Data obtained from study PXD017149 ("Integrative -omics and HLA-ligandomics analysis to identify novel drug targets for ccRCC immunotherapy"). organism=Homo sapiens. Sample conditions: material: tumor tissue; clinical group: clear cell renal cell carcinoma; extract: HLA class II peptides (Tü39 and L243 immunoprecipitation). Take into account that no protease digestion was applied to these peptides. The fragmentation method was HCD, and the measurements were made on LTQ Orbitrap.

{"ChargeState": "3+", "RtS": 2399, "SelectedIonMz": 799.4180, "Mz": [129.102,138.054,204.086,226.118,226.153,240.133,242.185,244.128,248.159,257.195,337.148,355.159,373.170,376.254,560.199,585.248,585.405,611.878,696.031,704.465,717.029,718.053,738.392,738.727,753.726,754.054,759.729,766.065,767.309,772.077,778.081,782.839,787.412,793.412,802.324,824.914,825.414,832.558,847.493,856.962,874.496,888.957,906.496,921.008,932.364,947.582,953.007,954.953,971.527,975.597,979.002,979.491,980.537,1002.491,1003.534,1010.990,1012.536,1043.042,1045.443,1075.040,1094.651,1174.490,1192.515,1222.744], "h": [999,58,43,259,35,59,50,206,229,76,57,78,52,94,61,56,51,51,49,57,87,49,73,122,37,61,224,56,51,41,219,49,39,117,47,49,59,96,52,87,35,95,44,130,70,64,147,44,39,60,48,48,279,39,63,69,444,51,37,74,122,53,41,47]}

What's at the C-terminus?
Threonine [T].

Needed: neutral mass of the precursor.
Applying (m/z − 1.00728) × 3 yields 2395.232 Da.

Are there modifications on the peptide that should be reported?
Modified: yes (acetylation on the N-terminus and oxidation on M6).

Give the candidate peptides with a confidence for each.
[Acetyl]-SDKPDM[Oxidation]AEIEKFDKSKLKKT
Reliability: 98%

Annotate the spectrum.
1012.536: y(17) 2+ | 980.537: y(17)-CH4SO 2+ | 248.159: y(2) | 778.081: precursor-CH4SO 3+ | 1094.651: y(9) | 793.412: precursor-H2O 3+ | 832.558: y(7) | 376.254: y(3) | 355.159: b(3)-H2O | 1075.040: b(18) 2+ | 932.364: b(8) | 1010.990: b(17) 2+ | 947.582: y(8) | 1003.534: y(17)-H2O 2+ | 560.199: int. PDM[Oxidation]AE | 704.465: y(6) | 585.248: b(5) | 1174.490: b(10) | 373.170: b(3) | 611.878: y(10) 2+ | 718.053: y(18) 3+ | 782.839: b(13) 2+ | 1222.744: y(10) | 906.496: y(15) 2+ | 1045.443: b(9) | 874.496: y(15)-CH4SO 2+